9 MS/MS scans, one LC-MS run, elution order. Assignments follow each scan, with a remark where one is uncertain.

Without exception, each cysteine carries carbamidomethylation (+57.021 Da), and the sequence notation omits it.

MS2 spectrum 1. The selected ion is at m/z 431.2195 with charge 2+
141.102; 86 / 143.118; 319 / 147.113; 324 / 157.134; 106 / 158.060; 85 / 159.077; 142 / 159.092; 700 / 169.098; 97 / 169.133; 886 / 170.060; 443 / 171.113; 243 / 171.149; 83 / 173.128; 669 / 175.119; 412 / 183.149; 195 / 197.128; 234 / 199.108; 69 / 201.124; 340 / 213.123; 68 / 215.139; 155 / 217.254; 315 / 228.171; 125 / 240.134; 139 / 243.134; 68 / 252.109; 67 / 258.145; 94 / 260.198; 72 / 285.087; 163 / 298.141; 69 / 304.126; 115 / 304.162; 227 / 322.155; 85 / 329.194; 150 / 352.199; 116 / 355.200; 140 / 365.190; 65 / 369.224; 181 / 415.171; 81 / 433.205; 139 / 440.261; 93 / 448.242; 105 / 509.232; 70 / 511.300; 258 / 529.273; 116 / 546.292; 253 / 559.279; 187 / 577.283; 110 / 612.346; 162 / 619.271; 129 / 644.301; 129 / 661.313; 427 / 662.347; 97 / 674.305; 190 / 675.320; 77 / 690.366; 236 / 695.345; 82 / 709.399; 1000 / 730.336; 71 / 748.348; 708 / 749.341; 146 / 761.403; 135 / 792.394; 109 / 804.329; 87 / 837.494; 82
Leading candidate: LSDLEER (confidence 35%); alternatively ISDLEER (confidence 30%); alternatively LSDIEER (confidence 30%)
The sequence fits with Ile and with Leu.
Observed mass: 860.424 Da
Annotated peaks (first sequence): 175.119: y1; 304.162: y2; 433.205: y3; 546.292: y4; 661.313: y5; 748.348: y6; 201.124: b2; 322.155: y5-H2O++; 730.336: y6-H2O; 298.141: b3-H2O; 173.128: a2

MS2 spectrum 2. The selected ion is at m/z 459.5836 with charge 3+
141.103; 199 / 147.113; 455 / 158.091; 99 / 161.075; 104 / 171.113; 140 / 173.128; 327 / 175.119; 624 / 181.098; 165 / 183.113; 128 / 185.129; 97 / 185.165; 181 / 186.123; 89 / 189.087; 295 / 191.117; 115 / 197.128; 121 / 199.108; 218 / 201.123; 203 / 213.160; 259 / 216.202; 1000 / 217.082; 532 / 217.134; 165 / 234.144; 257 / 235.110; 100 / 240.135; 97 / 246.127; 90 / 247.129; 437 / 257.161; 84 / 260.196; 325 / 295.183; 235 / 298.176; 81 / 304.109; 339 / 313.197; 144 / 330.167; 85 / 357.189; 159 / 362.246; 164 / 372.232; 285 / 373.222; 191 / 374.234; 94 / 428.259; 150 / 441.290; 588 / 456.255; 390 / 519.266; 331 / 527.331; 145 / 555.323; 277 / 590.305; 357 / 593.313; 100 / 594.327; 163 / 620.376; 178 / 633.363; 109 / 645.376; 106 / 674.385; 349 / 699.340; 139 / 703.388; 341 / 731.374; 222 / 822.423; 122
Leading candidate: RAEVVPMYGVQK (confidence 90%)
Molecular formula: C61H101N17O17S | Precursor mass error: +0.6 ppm | Bonds covered: 6 of 11 | Protein match: Growth hormone inducible transmembrane protein (GHITM, Q3SZK3) | Observed mass: 1375.729 Da
Annotated peaks: 147.113: y1; 374.234: y3; 594.327: y5; 822.423: y7; 357.189: b3; 456.255: b4; 555.323: b5; 257.161: y2-H2O; 428.259: a4; 527.331: a5

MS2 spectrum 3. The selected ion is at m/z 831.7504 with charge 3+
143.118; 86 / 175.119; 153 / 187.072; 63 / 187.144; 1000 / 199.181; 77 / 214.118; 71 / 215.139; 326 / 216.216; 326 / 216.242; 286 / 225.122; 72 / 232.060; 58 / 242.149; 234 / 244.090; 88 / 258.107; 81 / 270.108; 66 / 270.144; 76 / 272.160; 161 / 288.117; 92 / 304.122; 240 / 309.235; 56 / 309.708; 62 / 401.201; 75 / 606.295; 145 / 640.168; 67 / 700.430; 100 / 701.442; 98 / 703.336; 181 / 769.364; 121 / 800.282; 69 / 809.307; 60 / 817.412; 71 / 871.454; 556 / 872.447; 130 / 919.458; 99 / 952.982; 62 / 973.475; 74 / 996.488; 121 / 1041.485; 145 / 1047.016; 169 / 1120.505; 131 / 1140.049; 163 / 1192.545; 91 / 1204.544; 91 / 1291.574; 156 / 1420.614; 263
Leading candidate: TLGETSYPVENASAPRPSSQFVR (confidence 90%)
Molecular formula: C108H169N31O37 | Precursor mass error: -0.1 ppm | Bonds covered: 7 of 22 | Protein match: Golgin subfamily A member 5 (GOLGA5, A5D7A5) | Observed mass: 2492.229 Da
Annotated peaks: 175.119: y1; 871.454: y16++; 952.982: y17++; 996.488: y18++; 1047.016: y19++; 1140.049: y21++; 215.139: b2; 272.160: b3; 401.201: b4; 187.144: a2; 187.072: int. GE; 244.090: int. EN; 270.108: int. GET-H2O; 288.117: int. GET

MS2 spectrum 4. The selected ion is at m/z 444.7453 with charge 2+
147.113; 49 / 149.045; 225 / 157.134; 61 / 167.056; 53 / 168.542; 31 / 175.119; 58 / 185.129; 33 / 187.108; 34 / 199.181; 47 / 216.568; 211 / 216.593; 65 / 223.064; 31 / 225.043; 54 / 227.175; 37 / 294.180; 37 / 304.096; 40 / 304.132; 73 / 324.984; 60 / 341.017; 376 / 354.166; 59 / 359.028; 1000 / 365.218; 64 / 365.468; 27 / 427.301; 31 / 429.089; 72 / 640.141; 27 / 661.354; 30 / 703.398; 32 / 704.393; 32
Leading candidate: (-17.03)-QEIAVAFK (confidence 90%)
Molecular formula: C42H65N9O12 | Precursor mass error: +0.9 ppm | Bonds covered: 4 of 7 | Observed mass: 887.476 Da
Annotated peaks: 147.113: y1; 294.180: y2; 365.218: y3; 354.166: b3

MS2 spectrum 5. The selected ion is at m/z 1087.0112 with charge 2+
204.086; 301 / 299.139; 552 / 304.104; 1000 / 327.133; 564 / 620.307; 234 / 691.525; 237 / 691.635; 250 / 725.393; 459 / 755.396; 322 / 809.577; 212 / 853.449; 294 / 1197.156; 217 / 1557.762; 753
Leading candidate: YYMASPDLEIQEINASNSK (confidence 60%)
Observed mass: 2172.008 Da
Annotated peaks: 620.307: y6; 1557.762: y14; 327.133: b2; 299.139: a2

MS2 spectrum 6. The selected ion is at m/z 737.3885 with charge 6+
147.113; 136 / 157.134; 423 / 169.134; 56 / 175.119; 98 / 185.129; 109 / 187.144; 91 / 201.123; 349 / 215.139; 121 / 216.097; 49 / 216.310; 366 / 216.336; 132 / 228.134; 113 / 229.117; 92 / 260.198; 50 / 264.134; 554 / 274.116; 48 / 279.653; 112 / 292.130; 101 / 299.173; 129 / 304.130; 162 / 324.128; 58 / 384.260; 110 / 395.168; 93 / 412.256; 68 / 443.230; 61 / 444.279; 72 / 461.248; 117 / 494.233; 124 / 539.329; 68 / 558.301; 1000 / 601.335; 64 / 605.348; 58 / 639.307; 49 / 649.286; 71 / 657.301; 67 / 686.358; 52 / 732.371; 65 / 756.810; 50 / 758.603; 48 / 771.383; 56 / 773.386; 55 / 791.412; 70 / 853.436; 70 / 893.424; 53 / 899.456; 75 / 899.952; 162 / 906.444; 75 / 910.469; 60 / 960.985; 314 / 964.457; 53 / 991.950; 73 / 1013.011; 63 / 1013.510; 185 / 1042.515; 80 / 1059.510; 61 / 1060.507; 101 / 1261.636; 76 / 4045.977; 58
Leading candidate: EGHAVYPQLRPGYIPIPVLHEGAPSRPHPVFAYSQPGTQR (confidence 90%)
Molecular formula: C203H304N58O54 | Precursor mass error: +1.1 ppm | Bonds covered: 10 of 39 | Protein match: BAG family molecular chaperone regulator 3 (BAG3, F1MIU2) | Observed mass: 4418.287 Da
Annotated peaks: 175.119: y1; 461.248: y4; 558.301: y5; 279.653: y5++; 686.358: y6; 773.386: y7; 324.128: b3; 395.168: b4; 494.233: b5; 657.301: b6; 791.412: b14++; 443.230: y4-H2O

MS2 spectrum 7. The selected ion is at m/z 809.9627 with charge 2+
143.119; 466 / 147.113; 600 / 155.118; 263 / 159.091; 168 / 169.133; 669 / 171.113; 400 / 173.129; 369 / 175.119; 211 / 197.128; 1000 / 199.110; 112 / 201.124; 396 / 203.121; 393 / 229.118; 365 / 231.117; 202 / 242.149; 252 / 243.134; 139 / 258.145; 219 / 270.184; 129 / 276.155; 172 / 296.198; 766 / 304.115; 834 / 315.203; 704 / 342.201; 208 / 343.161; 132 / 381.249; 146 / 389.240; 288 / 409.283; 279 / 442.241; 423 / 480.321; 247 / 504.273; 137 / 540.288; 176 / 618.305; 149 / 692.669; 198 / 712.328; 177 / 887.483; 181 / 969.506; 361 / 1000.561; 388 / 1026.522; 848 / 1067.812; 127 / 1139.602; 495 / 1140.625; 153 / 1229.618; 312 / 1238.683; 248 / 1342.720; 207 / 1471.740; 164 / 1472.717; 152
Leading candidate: LAPVVLGPEELWPAK (confidence 90%)
Molecular formula: C78H123N17O20 | Precursor mass error: -1.3 ppm | Bonds covered: 6 of 14 | Protein match: Caspase-9 (CASP9, E1BNU2) | Observed mass: 1617.911 Da
Annotated peaks: 147.113: y1; 315.203: y3; 969.506: y8; 1026.522: y9; 1139.602: y10; 1238.683: y11; 381.249: b4; 480.321: b5; 201.124: y2-NH3; 270.184: int. VLG; 296.198: int. PVV; 409.283: int. PVVL; 159.091: W immonium
Looks chimeric with: RGLDLQGFLNDLEK, 2+, precursor 809.43. Ions: 276.155: y2; 389.240: y3; 442.241: b4; 1000.561: b9; 1342.720: b12

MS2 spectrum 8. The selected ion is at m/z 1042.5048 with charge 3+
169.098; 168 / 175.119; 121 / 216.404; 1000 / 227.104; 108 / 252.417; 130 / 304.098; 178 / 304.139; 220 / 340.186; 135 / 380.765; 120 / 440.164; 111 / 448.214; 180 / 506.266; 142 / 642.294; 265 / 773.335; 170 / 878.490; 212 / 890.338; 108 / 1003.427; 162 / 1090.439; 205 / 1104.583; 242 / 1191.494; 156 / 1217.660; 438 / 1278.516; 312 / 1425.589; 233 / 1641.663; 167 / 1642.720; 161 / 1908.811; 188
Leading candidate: FRLNFLSPELPAVSEFSTSETMGHSADR (confidence 90%)
Molecular formula: C137H209N37O45S | Precursor mass error: +0.1 ppm | Bonds covered: 13 of 27 | Protein match: Trifunctional enzyme subunit beta, mitochondrial (HADHB, O46629) | Observed mass: 3124.493 Da
Annotated peaks: 175.119: y1; 448.214: y4; 642.294: y6; 773.335: y7; 1003.427: y9; 1090.439: y10; 1191.494: y11; 1278.516: y12; 1425.589: y13; 1641.663: y15; 1908.811: y18; 878.490: b7; 1104.583: b9; 1217.660: b10; 169.098: int. PA; 227.104: int. PE; 340.186: int. PEL

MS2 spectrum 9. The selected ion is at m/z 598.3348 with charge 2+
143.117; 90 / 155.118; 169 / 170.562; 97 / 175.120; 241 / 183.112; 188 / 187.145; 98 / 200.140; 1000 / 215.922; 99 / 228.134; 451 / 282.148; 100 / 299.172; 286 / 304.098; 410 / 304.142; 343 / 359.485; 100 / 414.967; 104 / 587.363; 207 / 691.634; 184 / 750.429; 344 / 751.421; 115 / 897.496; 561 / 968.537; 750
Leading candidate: NLAFYWILR (confidence 99%)
Molecular formula: C60H86N14O12 | Precursor mass error: +0.1 ppm | Bonds covered: 5 of 8 | Protein match: Carboxypeptidase (SCPEP1, Q2NKZ9) | Observed mass: 1194.655 Da
Annotated peaks: 175.120: y1; 587.363: y4; 750.429: y5; 897.496: y6; 968.537: y7; 228.134: b2; 299.172: b3; 282.148: b3-NH3; 200.140: a2

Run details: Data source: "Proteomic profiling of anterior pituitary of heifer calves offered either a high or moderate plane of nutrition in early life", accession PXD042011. Sampled organism(s): Bos taurus. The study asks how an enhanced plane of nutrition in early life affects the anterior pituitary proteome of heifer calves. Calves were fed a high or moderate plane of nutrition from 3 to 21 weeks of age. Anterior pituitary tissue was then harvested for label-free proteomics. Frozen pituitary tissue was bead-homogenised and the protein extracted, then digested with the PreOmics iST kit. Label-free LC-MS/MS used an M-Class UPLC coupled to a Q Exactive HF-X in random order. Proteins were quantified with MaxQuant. Experimental condition: material: anterior pituitary; time: 21 weeks of age. Protease: trypsin. The fragmentation method was HCD.